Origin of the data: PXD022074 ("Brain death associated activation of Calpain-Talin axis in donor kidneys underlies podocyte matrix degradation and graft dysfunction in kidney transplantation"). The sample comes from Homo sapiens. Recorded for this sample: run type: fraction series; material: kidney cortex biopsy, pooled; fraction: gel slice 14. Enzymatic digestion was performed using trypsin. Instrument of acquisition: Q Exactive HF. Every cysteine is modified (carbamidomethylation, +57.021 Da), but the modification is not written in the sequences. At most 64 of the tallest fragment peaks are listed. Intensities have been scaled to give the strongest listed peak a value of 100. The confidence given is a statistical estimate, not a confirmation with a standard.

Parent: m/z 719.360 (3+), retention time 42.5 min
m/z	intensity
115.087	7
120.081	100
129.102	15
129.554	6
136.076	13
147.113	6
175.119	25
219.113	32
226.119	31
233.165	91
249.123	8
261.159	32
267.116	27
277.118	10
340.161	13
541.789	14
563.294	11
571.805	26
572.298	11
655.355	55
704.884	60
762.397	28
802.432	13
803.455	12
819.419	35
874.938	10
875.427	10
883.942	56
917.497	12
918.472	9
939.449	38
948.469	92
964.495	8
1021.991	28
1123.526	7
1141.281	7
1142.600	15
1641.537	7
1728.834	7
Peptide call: LFEENDVNLTHIESRPSR 99%
Modifications: none | Share of listed intensity explained: 71% | Backbone bonds with an ion: 9 of 17 | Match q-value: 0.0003 | Species: Homo sapiens | Observed mass: 2155.058 Da | Order not shown by the fragments: N8-L9, T10-S17
Peak labels: y1 at 175.119, y9++ at 541.789, y11++ at 655.355, y12++ at 704.884, y13++ at 762.397, y14++ at 819.419, y15++ at 883.942, y16++ at 948.469, y17++ at 1021.991, b2 at 261.159, y8-NH3 at 964.495, y15-H2O++ at 874.938, y15-NH3++ at 875.427, b16-NH3++ at 939.449, a2 at 233.165, internal-FE-CO at 249.123, internal-FE at 277.118, imm. F at 120.081